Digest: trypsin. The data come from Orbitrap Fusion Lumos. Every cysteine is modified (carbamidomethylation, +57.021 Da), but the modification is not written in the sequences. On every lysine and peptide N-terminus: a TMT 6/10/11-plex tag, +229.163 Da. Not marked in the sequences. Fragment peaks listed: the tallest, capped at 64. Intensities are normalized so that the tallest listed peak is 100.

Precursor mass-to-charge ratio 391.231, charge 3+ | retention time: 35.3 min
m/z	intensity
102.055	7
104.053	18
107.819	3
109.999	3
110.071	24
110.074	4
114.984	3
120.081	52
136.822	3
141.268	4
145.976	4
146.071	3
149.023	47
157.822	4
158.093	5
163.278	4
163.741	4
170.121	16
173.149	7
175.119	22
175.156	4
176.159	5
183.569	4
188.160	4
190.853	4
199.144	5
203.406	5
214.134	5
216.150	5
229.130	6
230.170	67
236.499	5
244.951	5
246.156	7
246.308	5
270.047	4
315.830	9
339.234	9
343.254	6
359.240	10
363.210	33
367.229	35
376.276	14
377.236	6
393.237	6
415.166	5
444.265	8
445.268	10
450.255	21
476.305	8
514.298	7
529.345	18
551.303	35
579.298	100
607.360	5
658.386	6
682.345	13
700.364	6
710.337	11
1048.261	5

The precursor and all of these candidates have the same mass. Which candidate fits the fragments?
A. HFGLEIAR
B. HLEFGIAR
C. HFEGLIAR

C

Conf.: almost certain, 99%
Marked peaks:
102.055 → imm E
110.071 → imm H
120.081 → imm F
158.093 → y1-NH3
175.119 → y1
229.130 → y2-NH3
230.170 → intact tag
246.156 → y2
339.234 → a1
359.240 → y3
367.229 → b1
514.298 → b2
529.345 → y5
658.386 → y6
682.345 → b4-H2O
700.364 → b4